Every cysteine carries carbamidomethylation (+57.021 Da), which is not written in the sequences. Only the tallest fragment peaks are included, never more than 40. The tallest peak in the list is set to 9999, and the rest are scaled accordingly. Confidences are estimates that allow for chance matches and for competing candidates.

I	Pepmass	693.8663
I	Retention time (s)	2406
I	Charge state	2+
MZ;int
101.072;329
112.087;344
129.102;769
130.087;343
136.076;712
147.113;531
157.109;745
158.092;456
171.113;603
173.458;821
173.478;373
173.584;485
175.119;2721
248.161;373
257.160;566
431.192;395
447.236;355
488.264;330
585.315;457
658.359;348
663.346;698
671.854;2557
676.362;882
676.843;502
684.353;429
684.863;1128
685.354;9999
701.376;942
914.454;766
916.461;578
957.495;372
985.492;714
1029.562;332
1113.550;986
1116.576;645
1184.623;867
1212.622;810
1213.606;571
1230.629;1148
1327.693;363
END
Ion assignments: 175.12 y1 +R, 701.38 y6, 916.46 y8 +NT, 1029.56 y9 +L, 1116.58 y10 +S, 1230.63 y11 +N, 585.32 b5, 914.45 b8 +TPM, 985.49 b9 +A, 1113.55 b10 +Q, 1212.62 b11 +V, 157.11 y1-H2O, 158.09 y1-NH3, 257.16 y2-NH3, 684.35 y6-NH3, 1213.61 y11-NH3, 957.50 a9, 1184.62 a11, 684.86 prec-H2O 2+, 685.35 prec-NH3 2+, 101.07 Imm-Q, 112.09 Imm-R-NH3
Assignment: RNSLNTPMAQVR (confidence 99%)
Molecular formula: C56H99N21O18S | Theoretical neutral mass: 1385.7198 Da | Mass error: -1.2 ppm | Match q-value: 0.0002 | Source protein: Dipeptidyl-peptidase (PBR_0035, D8DXK2)

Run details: Sample from Segatella baroniae B14. Sample conditions: strain: B14; material: cells; medium: M2-B. The protease here was trypsin. Which instrument and fragmentation? Q Exactive HF and HCD.